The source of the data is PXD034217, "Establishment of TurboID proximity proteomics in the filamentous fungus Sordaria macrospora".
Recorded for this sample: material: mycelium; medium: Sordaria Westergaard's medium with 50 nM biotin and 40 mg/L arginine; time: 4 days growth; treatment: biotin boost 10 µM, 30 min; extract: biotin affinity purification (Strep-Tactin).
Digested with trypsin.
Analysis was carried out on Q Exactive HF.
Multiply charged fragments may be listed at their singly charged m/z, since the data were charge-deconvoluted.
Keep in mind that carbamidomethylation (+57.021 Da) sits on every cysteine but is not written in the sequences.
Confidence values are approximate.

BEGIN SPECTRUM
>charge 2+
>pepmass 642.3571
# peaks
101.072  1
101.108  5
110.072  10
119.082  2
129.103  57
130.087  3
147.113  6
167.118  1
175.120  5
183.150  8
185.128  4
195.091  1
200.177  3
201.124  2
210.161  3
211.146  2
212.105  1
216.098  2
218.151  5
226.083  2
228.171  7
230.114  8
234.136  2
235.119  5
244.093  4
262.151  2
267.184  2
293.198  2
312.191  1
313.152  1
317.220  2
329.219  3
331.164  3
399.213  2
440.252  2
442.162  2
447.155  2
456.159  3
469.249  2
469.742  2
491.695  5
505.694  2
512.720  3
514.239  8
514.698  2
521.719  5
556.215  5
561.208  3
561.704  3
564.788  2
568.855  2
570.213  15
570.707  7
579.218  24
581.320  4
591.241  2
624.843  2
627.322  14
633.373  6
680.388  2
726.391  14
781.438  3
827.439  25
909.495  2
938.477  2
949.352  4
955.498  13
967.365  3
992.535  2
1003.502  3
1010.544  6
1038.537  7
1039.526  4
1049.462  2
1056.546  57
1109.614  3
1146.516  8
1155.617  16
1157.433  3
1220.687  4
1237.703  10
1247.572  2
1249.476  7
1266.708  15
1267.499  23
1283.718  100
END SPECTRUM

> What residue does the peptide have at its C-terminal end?
The residue is arginine (R).

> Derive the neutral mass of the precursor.
1282.700 Da, which is the difference m/z − 1.00728 multiplied by 2.

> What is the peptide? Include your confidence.
KVTQTVLS[Formyl]HSR
How sure: 0.90
Lower-ranked matches: -

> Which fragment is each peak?
y1: 175.12
y2: 262.15
y3: 399.21
y4: 514.24
y5: 627.32
y6: 726.39
y7: 827.44
y8: 955.50
y9: 1056.55
y10: 1155.62
b2: 228.17
b3: 329.22
y8-NH3: 938.48
y8-H2O^2: 469.25
y8-NH3^2: 469.74
y9-H2O: 1038.54
y9-NH3: 1039.53
b2-H2O: 210.16
b2-NH3: 211.15
b3-NH3: 312.19
b4-NH3: 440.25
a1: 101.11
a2: 200.18
parent: 1283.72
internal-TQT-H2O: 313.15
internal-TQT: 331.16
immonium Q: 101.07
immonium H: 110.07

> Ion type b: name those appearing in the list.
b2 and b3.